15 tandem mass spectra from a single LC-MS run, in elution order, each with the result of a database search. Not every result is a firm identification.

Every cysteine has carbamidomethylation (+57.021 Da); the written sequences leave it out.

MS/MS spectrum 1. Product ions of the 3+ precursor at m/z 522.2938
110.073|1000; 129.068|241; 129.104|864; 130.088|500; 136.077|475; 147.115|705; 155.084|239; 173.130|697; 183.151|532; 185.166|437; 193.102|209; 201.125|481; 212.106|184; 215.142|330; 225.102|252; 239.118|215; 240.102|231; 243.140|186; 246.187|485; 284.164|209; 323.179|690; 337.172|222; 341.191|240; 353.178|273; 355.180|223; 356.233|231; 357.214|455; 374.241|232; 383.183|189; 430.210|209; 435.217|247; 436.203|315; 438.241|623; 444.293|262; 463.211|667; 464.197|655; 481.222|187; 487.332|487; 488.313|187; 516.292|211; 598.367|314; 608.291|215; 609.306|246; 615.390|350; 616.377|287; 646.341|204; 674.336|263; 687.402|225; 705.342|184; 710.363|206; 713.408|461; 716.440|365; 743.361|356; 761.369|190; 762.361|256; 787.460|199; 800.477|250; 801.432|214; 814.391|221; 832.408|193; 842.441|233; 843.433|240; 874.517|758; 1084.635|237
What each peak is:
110.07,immonium H
129.10,y(1)-H2O
130.09,y(1)-NH3
147.12,y(1)
239.12,b(2)-H2O
240.10,b(2)-NH3
246.19,y(2)
356.23,y(3)-H2O
357.21,y(3)-NH3
374.24,y(3)
463.21,b(4)-H2O
464.20,b(4)-NH3
481.22,b(4)
487.33,y(4)
516.29,prec-H2O³⁺
598.37,y(5)-NH3
615.39,y(5)
674.34,b(6)-NH3
716.44,y(6)
761.37,b(7)-NH3
832.41,b(8)-NH3
874.52,y(8)
1084.64,y(10)
Candidate peptides: {"QQSHPLSATQIQVK": 0.99}

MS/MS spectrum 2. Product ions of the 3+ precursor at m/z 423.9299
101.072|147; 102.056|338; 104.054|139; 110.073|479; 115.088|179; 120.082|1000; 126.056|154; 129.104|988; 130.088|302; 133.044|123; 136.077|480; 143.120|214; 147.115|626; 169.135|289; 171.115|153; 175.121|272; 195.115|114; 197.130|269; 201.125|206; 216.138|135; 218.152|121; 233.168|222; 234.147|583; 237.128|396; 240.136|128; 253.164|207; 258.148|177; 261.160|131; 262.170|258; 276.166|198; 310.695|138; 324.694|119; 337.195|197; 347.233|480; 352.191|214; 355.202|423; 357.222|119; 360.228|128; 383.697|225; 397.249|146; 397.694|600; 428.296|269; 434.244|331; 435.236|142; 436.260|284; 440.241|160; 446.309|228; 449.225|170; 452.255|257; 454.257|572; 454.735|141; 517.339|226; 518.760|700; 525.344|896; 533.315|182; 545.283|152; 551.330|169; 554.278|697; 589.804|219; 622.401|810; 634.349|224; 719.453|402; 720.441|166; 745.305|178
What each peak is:
102.06,a(1)
129.10,y(1)-H2O
130.09,y(1)-NH3
147.12,y(1)
201.13,y(2)-NH3
218.15,y(2)
240.14,b(2)-H2O
258.15,b(2)
276.17,b(5)²⁺
324.69,b(6)²⁺
337.20,b(3)-H2O
355.20,b(3)
360.23,y(7)²⁺
428.30,y(4)
436.26,b(4)-H2O
525.34,y(5)
533.32,b(5)-H2O
551.33,b(5)
622.40,y(6)
719.45,y(7)
Candidate peptides: {"EKPVPPPPPIAK": 0.98}

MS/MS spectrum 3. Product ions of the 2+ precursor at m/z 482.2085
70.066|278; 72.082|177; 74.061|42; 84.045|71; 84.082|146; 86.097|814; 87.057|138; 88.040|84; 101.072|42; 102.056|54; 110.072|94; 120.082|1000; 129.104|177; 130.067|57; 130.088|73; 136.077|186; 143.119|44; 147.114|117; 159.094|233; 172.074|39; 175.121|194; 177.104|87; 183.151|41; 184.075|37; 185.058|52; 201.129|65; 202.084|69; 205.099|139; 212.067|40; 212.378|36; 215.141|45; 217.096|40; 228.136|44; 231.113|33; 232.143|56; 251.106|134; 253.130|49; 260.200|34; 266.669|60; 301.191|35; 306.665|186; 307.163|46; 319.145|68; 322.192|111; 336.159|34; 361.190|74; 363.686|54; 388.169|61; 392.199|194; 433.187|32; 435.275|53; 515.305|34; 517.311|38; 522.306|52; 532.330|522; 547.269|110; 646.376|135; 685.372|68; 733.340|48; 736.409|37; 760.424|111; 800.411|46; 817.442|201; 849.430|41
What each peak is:
84.05,immonium E-H2O
88.04,a(1)
102.06,immonium E
159.09,immonium W
175.12,y(1)
232.14,y(2)
361.19,y(3)
547.27,y(4)
Candidate peptides: {"DDWWEGR": 0.80}

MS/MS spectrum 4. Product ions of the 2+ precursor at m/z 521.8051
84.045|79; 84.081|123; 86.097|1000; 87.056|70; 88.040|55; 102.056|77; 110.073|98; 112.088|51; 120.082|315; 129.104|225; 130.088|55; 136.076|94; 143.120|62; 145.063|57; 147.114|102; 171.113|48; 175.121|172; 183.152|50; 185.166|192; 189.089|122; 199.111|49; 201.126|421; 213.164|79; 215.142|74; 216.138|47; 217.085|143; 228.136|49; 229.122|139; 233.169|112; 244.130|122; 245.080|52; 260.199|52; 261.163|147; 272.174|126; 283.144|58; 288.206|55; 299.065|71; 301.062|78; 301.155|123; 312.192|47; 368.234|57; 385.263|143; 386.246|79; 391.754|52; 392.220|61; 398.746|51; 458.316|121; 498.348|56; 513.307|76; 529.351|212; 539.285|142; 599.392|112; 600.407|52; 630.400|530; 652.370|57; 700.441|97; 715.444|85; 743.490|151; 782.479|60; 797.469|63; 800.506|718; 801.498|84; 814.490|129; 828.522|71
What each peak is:
86.10,immonium L/I
87.06,immonium N
88.04,a(1)
112.09,immonium R-NH3
175.12,y(1)
201.13,a(2)
229.12,b(2)
288.21,y(2)
368.23,y(3)-NH3
385.26,y(3)
398.75,y(7)-H2O²⁺
498.35,y(4)
599.39,y(5)
700.44,y(6)
797.47,y(7)-NH3
814.49,y(7)
Candidate peptides: {"DLNTTLPIR": 0.98}

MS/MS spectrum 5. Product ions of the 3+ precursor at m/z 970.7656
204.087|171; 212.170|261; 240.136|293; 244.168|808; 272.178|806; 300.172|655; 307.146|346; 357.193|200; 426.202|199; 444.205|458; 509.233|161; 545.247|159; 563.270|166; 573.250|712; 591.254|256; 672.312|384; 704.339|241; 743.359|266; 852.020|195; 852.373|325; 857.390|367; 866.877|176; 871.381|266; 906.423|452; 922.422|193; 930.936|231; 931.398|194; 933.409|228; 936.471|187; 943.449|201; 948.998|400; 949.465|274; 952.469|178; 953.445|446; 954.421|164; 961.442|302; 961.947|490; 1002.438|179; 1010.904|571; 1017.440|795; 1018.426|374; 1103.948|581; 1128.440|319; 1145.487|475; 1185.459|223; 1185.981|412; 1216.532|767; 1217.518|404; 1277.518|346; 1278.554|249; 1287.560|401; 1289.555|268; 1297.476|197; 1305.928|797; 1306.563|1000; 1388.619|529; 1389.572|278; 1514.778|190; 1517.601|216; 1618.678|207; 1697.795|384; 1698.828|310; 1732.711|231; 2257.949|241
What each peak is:
272.18,a(2)
300.17,b(2)
307.15,y(2)
357.19,b(3)
444.21,y(3)
573.25,y(4)
672.31,y(5)
704.34,b(6)
743.36,y(6)
852.02,y(21)³⁺
857.39,y(7)
866.88,y(15)²⁺
1010.90,y(17)²⁺
1017.44,y(8)
1103.95,y(18)²⁺
1128.44,y(9)-NH3
1145.49,y(9)
1216.53,y(10)
1277.52,y(21)²⁺
1287.56,y(11)
1388.62,y(12)
1618.68,y(14)
1732.71,y(15)
Candidate peptides: {"IWGPSYWCQNTETAAQCNAVEHCK": 0.99}

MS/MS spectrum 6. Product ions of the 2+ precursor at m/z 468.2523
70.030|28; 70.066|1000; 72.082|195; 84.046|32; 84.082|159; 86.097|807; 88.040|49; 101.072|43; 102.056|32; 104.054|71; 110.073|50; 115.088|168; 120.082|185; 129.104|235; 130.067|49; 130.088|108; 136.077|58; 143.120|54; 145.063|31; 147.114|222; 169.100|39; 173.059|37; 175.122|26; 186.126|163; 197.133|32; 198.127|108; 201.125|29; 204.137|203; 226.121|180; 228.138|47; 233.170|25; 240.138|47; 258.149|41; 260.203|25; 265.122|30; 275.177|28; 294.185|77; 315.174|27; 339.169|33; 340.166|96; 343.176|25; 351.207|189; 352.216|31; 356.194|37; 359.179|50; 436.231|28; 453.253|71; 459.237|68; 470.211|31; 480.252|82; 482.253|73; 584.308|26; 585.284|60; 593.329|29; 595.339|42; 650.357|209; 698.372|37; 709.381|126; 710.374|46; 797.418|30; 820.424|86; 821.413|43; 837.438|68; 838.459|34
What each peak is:
72.08,immonium V
84.05,immonium E-H2O
84.08,immonium K-NH3
86.10,immonium L/I
102.06,a(1)
120.08,immonium F
129.10,y(1)-H2O
130.09,y(1)-NH3
147.11,y(1)
186.13,y(2)-H2O
201.13,a(2)
204.14,y(2)
228.14,int GGL
258.15,a(3)
351.21,y(3)
480.25,y(4)
650.36,y(6)
Candidate peptides: {"EVGGLEFGK": 0.98}

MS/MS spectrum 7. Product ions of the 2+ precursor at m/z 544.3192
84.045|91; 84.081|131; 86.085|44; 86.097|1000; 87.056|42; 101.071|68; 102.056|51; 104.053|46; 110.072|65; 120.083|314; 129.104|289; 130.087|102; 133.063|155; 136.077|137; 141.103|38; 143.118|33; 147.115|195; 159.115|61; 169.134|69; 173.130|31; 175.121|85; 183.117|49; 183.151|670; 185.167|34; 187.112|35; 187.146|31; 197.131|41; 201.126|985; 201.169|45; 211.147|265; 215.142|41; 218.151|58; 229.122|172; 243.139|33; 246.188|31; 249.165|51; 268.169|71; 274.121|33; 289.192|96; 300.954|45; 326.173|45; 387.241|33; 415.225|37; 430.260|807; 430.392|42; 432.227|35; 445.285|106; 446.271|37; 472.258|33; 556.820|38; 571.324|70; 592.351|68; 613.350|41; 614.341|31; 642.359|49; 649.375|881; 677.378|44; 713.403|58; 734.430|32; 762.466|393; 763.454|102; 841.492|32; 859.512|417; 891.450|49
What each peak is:
84.08,immonium K-NH3
86.10,immonium L/I
120.08,immonium F
129.10,y(1)-H2O
130.09,y(1)-NH3
147.12,y(1)
183.15,int IP-CO
201.13,a(2)
211.15,int IP
218.15,y(2)
229.12,b(2)
268.17,int PLG
289.19,y(3)
326.17,b(3)
430.26,y(9)²⁺
445.29,y(5)
472.26,int PLGFG
592.35,y(6)
649.38,y(7)
762.47,y(8)
859.51,y(9)
Candidate peptides: {"DIPLGFGVAAK": 0.99}

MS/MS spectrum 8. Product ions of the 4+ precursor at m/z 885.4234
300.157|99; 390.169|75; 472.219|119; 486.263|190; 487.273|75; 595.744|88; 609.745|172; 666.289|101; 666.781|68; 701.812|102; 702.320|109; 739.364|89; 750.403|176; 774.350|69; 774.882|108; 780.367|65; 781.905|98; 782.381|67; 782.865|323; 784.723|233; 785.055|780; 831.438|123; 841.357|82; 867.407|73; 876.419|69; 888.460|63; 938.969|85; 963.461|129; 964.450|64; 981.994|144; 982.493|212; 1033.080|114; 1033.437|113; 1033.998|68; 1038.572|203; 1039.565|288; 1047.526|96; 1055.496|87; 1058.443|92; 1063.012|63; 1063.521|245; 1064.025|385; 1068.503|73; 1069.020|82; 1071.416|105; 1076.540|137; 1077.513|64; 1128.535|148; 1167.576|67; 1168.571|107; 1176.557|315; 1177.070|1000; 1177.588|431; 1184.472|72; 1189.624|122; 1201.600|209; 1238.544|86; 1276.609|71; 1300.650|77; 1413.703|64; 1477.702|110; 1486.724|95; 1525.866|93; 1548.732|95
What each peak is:
609.75,b(11)²⁺
666.29,b(12)²⁺
701.81,b(13)²⁺
702.32,b(13)²⁺ 13C
739.36,y(13)²⁺
774.88,y(14)²⁺
831.44,y(15)²⁺
963.46,y(8)
1058.44,b(10)
1068.50,y(20)²⁺
1076.54,y(9)
1189.62,y(10)
1477.70,y(13)
1548.73,y(14)
Candidate peptides: {"CPVAYHSGDACLAAGCSVIASNSIICTAHFTAR isolated at M+1": 0.90}

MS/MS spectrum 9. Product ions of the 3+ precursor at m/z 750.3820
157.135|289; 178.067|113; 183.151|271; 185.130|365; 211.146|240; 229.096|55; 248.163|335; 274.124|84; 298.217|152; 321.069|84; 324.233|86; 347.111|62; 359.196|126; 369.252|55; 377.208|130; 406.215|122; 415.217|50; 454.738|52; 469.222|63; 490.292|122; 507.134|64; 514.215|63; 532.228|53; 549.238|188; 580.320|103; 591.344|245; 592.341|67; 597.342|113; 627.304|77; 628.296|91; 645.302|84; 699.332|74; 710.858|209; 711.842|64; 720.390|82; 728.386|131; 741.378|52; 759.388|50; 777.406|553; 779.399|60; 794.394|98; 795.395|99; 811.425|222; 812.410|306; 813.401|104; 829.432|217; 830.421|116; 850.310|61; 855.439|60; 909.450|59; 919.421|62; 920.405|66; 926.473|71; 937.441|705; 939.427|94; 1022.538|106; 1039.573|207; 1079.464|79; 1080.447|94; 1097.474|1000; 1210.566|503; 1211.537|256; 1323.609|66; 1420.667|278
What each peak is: nothing assigned
Candidate peptides: none found

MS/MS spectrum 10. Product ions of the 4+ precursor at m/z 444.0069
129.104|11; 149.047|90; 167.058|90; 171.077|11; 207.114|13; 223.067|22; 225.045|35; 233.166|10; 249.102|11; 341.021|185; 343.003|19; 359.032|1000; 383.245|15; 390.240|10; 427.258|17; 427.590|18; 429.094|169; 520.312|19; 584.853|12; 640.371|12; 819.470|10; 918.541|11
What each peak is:
129.10,y(1)-H2O
383.25,y(3)
390.24,y(10)³⁺
584.85,y(10)²⁺
640.37,y(11)-NH3²⁺
819.47,y(7)
918.54,y(8)
Candidate peptides: {"ESFIQHIVSLVHHVK": 0.75}

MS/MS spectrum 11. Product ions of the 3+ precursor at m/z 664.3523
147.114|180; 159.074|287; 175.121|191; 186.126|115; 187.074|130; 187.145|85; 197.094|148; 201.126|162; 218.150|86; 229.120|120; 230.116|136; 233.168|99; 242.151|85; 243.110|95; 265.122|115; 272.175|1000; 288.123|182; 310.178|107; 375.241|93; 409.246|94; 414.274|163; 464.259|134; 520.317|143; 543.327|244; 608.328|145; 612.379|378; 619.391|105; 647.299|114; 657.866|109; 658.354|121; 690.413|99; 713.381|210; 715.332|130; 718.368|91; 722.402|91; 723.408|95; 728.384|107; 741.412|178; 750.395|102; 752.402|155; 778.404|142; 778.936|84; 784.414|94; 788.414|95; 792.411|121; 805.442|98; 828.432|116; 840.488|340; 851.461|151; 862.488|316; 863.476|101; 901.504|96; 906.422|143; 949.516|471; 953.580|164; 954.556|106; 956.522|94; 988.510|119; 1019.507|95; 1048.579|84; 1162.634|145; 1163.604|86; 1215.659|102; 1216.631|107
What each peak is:
175.12,y(1)
243.11,b(2)
520.32,y(4)
619.39,y(5)
715.33,b(6)
788.41,y(7)-NH3
805.44,y(7)
862.49,y(8)
949.52,y(9)
1048.58,y(10)
1162.63,y(11)
Candidate peptides: {"NQAQCLINVSGDAVVFVR isolated at M+1": 0.95}

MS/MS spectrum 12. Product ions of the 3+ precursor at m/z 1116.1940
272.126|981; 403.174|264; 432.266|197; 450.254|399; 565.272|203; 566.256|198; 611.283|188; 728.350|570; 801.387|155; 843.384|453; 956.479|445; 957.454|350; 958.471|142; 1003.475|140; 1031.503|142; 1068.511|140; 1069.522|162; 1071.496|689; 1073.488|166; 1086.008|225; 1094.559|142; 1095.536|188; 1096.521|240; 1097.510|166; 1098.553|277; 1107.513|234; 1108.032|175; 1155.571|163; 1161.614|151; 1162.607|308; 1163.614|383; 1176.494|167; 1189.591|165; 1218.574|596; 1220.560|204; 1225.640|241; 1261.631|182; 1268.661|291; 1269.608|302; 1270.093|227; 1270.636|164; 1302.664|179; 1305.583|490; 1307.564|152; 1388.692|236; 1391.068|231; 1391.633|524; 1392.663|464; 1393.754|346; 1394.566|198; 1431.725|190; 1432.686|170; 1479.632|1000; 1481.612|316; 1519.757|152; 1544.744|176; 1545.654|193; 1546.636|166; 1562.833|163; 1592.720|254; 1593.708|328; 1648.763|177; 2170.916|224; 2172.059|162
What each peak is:
272.13,b(3)
450.25,y(3)
565.27,y(4)
728.35,y(5)
1086.01,y(19)²⁺
1176.49,b(11)
1269.61,y(22)²⁺
1305.58,y(10)
1391.63,b(26)²⁺
1479.63,y(12)
1592.72,y(13)
1593.71,y(28)-H2O²⁺
Candidate peptides: {"AAEMYGSVTEHPSPSPLLSSSFDLDYDFQR": 0.90}

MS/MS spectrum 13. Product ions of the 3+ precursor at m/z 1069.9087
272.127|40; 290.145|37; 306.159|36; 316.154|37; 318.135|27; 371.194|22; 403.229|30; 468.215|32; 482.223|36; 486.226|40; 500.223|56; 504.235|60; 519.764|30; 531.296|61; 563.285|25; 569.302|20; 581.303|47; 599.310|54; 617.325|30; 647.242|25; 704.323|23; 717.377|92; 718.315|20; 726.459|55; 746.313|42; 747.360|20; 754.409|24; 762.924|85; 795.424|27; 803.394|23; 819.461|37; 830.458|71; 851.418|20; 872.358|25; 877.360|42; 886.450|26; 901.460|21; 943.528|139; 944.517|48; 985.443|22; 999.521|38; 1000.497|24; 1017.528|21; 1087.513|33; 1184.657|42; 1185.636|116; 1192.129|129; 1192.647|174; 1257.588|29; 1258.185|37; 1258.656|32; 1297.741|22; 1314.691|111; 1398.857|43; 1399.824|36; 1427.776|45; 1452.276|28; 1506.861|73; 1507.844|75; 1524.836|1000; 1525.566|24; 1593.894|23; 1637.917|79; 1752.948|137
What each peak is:
290.15,y(2)
306.16,b(3)
403.23,y(3)
519.76,b(10)²⁺
569.30,b(11)²⁺
617.33,b(12)-NH3²⁺
726.46,y(6)
851.42,b(16)²⁺
901.46,b(9)
1506.86,y(13)
1593.89,y(14)
Candidate peptides: {"PAHPEAVQAHVLGCFSPAEQELLPLLLDR": 0.90}

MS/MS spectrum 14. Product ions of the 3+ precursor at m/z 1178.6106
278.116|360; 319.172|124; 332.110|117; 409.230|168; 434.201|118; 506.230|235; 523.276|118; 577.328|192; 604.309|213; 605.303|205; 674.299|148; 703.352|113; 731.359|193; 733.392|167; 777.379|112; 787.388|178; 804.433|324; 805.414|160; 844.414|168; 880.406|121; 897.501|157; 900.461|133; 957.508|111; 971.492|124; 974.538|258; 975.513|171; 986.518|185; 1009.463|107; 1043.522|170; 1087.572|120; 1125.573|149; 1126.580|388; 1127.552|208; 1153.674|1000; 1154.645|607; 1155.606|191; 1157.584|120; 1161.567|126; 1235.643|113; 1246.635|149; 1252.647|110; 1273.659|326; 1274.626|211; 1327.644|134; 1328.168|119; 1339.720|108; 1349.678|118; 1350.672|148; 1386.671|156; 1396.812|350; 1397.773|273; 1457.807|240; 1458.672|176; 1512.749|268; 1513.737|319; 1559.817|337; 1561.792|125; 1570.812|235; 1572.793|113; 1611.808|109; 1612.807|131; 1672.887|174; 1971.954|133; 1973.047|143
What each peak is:
278.12,b(2)
409.23,y(3)
506.23,b(4)
523.28,y(4)
577.33,y(10)²⁺
605.30,b(5)
731.36,y(6)
880.41,b(7)
986.52,y(18)²⁺
1153.67,y(10)
1559.82,y(14)
1611.81,b(28)²⁺
Candidate peptides: {"YNLDVFQYELYNPMALYGSVPVLLAHNPHR": 0.90}

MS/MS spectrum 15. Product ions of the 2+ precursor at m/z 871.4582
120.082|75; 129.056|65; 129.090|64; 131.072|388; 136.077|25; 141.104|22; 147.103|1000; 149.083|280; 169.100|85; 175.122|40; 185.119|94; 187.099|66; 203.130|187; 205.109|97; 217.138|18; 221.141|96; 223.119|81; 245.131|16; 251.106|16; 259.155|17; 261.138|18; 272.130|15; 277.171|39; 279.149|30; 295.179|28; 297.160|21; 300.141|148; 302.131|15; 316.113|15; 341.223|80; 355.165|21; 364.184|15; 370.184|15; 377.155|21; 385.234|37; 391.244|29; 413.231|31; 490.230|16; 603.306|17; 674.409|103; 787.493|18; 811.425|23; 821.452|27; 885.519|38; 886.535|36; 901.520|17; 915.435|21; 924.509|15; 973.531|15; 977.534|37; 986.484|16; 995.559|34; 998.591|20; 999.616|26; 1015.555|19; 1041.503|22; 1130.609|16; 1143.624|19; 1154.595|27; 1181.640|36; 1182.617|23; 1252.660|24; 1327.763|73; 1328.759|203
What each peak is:
120.08,immonium F
136.08,immonium Y
377.16,b(4)
490.23,b(5)
811.43,y(7)
924.51,y(8)
977.53,y(9)-H2O
995.56,y(9)
1181.64,y(10)
1252.66,y(11)
Candidate peptides: {"DGFGLAWAISEYIATK": 0.70}

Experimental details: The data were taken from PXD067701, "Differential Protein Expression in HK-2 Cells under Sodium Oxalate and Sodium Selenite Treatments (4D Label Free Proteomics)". Source organism: Homo sapiens. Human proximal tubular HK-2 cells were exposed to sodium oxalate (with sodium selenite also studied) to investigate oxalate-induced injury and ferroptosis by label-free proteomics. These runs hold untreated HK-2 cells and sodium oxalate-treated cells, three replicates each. Recorded for this sample: strain: HK-2; material: cells. Digestion was done with trypsin. Data were collected with HCD fragmentation on Q Exactive.